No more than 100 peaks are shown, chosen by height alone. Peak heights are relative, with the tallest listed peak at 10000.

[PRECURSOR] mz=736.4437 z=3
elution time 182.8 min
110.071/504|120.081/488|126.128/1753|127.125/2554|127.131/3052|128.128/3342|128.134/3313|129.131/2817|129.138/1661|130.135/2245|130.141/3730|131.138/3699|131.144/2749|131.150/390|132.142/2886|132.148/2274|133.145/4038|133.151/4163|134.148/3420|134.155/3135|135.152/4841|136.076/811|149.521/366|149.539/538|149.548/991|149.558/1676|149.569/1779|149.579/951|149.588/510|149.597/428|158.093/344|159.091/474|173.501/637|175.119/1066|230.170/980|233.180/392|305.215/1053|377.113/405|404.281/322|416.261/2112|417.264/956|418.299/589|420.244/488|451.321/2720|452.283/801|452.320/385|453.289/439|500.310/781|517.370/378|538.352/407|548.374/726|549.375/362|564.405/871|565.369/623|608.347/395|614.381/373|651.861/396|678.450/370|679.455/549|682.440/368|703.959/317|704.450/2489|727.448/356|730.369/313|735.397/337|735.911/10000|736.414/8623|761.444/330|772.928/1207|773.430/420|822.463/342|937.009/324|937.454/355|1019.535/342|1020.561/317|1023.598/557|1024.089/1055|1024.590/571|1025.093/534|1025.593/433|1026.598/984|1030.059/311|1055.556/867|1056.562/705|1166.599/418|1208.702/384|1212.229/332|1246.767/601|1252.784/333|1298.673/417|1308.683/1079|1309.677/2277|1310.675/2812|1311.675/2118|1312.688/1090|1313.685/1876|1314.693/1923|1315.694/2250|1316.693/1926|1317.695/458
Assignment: [TMTpro]-K[TMTpro]FDSESLEVLK[TMTpro] (strong)
Modified residues: a TMTpro tag on the N-terminus, a TMTpro tag on K1 and a TMTpro tag on K11
Chemical formula: C82[13C]21H170N16[15N]6O29
Theoretical neutral mass: 2206.3031 Da
Bond coverage: 6 of 10
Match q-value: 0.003
Source protein: Probable ATP-dependent RNA helicase DDX52 (Ddx52, Q8K301)
Position in protein: 34-44
Taxon: Mus musculus
Neutral mass: 2206.309 Da
Order not shown by the fragments: K1-D3, S4-E5, L7-E8
Peak labels: 135.152 = reporter, 133.151 = reporter, 133.145 = reporter, 130.141 = reporter, 131.138 = reporter, 134.148 = reporter, 128.128 = reporter, 128.134 = reporter, 134.155 = reporter, 127.131 = reporter, 132.142 = reporter, 129.131 = reporter, 131.144 = reporter, 451.321 = y1, 127.125 = reporter, 132.148 = reporter, 130.135 = reporter, 126.128 = reporter, 129.138 = reporter, 772.928 = b8^2, 305.215 = whole tag, 564.405 = y2, 500.310 = b3^2, 120.081 = F immonium, 773.430 = b8^2 iso1, 651.861 = b6^2, 608.347 = b5^2, 131.150 = reporter, 452.320 = y1 iso1, 1208.702 = y8, 822.463 = b9^2

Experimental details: Species: Mus musculus. The digesting enzyme was trypsin. Setup: Orbitrap Fusion, HCD.